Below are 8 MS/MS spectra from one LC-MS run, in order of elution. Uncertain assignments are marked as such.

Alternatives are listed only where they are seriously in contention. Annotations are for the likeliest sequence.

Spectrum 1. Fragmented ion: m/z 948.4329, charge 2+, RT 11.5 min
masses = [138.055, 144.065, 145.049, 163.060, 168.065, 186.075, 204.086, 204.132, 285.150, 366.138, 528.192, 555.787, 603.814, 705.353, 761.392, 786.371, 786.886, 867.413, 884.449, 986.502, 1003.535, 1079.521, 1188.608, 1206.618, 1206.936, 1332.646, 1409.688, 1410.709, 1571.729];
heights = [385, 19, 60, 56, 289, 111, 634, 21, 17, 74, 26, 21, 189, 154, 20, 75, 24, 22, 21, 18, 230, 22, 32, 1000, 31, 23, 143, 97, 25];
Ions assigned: nothing assigned
Putative peptide: no confident match

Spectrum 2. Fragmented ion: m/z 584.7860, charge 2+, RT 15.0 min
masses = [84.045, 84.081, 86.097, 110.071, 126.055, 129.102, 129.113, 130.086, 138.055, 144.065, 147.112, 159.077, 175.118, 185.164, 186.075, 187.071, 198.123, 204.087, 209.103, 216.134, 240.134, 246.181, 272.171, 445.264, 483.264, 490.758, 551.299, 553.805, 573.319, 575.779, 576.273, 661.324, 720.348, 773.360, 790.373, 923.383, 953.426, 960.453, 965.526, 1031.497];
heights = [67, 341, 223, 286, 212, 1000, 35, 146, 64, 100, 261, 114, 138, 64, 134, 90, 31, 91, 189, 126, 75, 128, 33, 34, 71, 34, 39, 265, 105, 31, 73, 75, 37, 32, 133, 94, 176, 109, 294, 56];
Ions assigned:
147.112: y1
246.181: y2
960.453: y9
1031.497: y10
209.103: b2
923.383: b9
129.102: y1-H2O
130.086: y1-NH3
575.779: prec-H2O^2
576.273: prec-NH3^2
84.045: imm(E-H2O)
84.081: imm(K-NH3)
110.071: imm(H)
Putative peptide: HAANEVADDVK, more likely than not, 70%

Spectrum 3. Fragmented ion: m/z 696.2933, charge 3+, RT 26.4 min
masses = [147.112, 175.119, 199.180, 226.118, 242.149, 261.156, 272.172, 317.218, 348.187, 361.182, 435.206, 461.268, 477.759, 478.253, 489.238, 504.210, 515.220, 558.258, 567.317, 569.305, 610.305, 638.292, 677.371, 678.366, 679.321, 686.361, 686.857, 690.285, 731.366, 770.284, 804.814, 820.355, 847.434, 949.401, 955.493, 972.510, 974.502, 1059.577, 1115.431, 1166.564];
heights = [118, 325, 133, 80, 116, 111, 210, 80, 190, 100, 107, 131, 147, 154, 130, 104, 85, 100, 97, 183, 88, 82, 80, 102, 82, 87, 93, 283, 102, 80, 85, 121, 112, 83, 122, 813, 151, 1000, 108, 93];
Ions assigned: nothing assigned
Putative peptide: not identified

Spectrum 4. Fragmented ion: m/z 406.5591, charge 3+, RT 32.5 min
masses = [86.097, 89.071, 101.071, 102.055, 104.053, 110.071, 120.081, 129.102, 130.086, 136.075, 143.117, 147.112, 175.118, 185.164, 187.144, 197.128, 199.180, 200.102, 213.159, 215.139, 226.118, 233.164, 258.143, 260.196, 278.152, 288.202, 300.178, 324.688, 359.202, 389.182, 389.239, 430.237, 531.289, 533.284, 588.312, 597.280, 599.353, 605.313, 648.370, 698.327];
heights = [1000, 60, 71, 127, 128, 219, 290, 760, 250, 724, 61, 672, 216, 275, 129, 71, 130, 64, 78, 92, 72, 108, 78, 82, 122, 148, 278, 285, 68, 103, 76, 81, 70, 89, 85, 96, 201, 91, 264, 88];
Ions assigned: nothing assigned
Putative peptide: unknown

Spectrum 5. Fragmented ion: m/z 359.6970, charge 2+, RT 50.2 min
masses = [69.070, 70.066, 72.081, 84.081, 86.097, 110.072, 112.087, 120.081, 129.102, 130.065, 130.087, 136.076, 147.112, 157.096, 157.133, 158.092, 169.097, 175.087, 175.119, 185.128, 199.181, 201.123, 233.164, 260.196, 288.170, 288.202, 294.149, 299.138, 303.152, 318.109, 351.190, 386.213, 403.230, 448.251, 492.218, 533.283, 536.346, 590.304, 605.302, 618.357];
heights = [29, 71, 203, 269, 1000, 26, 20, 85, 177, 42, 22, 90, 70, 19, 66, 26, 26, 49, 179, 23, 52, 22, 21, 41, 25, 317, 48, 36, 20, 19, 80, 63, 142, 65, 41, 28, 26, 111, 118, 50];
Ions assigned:
147.112: y1
492.218: y5
605.302: y6
303.152: y6^2
129.102: y1-H2O
130.087: y1-NH3
199.181: a2
351.190: prec-NH3^2
84.081: imm(K-NH3)
86.097: imm(L/I)
Putative peptide: LIC(+57.02)AGGK, less likely, 25%

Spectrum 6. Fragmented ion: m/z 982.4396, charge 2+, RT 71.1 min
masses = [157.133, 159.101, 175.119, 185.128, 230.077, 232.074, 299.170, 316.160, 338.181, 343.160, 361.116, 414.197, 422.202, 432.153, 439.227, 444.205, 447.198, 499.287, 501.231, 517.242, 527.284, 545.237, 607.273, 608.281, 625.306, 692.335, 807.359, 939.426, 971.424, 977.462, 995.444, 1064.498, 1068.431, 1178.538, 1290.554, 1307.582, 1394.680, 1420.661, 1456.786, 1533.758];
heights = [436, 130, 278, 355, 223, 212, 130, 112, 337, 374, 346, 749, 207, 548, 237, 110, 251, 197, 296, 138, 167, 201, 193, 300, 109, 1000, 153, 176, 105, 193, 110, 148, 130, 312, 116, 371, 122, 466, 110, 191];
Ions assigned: nothing assigned
Putative peptide: no reliable match
Seems to contain ions of: C(+57.02)AEAILENSGLDPEQYR, charge 2, m/z 982.95; its peaks: y1 175.119, b2 232.074, y2 338.181, b3 361.116, b4 432.153, b5 545.237, y5 692.335, y6 807.359, y8 977.462, y9 1064.498, y10 1178.538, y11 1307.582, y12 1420.661, y13 1533.758

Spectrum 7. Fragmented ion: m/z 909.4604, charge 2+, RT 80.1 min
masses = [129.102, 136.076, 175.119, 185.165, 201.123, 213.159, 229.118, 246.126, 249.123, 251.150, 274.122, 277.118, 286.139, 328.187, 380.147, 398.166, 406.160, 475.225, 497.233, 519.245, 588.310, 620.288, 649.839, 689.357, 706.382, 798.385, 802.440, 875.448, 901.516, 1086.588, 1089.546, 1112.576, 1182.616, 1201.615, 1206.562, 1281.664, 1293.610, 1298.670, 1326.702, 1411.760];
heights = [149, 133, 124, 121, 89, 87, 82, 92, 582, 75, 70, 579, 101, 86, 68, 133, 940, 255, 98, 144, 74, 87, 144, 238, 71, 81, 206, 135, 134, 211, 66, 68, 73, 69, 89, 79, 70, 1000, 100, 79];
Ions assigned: nothing assigned
Putative peptide: unidentified

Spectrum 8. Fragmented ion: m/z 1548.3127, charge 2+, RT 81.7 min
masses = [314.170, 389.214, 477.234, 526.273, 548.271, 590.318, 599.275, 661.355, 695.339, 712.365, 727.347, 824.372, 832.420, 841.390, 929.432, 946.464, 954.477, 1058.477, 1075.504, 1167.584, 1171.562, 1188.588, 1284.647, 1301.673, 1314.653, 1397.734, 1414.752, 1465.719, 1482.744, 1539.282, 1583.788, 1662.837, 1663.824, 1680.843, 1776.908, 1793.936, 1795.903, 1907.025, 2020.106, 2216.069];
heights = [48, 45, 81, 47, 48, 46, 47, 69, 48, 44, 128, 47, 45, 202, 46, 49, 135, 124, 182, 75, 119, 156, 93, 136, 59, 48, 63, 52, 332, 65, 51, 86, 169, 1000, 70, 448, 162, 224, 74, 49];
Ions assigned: nothing assigned
Putative peptide: unknown

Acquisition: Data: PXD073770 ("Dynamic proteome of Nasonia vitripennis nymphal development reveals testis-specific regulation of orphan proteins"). Sampled organism(s): Nasonia vitripennis. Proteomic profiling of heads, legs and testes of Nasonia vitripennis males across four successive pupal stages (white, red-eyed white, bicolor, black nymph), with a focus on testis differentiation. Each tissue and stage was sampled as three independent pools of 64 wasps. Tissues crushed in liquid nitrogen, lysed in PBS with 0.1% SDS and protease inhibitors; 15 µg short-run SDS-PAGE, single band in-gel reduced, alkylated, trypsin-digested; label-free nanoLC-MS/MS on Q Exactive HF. Protease for the digest: trypsin. MS instrument: Q Exactive HF.